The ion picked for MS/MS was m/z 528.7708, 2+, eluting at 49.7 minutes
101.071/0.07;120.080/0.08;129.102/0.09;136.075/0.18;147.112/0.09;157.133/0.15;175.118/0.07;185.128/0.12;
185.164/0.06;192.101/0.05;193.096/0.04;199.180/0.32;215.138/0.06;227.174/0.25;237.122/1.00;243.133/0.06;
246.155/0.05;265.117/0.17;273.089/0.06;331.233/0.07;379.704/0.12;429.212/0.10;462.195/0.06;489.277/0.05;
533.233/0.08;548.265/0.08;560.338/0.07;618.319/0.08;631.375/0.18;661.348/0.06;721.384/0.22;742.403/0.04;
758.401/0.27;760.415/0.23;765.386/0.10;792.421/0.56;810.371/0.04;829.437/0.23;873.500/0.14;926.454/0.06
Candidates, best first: {"TYAGGFEALK": "good"}
PTMs: none; Molecular formula: C49H73N11O15; Calculated monoisotopic mass: 1055.5288 Da; Mass error: -1.6 ppm; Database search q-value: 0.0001; Source protein: ABC transporter, ATP-binding protein (VC_0589, Q9KUD3); Protein positions: 12-21; Taxon: Vibrio cholerae; Order not fixed by the main ion series: T1-Y2, G4-E7, A8-L9
Peak identities:
101.071/0.07 (none);120.080/0.08 (imm. F);129.102/0.09 (y1-H2O+);136.075/0.18 (imm. Y);147.112/0.09 (y1+);157.133/0.15 (int AL-CO);175.118/0.07 (none);185.128/0.12 (int AL);
185.164/0.06 (none);192.101/0.05 (none);193.096/0.04 (none);199.180/0.32 (none);215.138/0.06 (none);227.174/0.25 (none);237.122/1.00 (a2+);243.133/0.06 (none);
246.155/0.05 (none);265.117/0.17 (b2+);273.089/0.06 (none);331.233/0.07 (y3+);379.704/0.12 (none);429.212/0.10 (none);462.195/0.06 (none);489.277/0.05 (none);
533.233/0.08 (none);548.265/0.08 (none);560.338/0.07 (none);618.319/0.08 (none);631.375/0.18 (none);661.348/0.06 (none);721.384/0.22 (y7+);742.403/0.04 (none);
758.401/0.27 (none);760.415/0.23 (none);765.386/0.10 (none);792.421/0.56 (y8+);810.371/0.04 (none);829.437/0.23 (none);873.500/0.14 (none);926.454/0.06 (none)

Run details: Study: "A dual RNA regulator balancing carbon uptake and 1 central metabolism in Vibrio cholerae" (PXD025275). The sample material stems from Vibrio cholerae O1 biovar El Tor str. N16961. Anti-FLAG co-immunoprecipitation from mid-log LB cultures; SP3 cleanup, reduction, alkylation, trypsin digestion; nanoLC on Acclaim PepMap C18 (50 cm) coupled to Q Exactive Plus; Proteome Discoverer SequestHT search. The digesting enzyme was trypsin. The fragmentation method was HCD, and the measurements were made on Q Exactive Plus.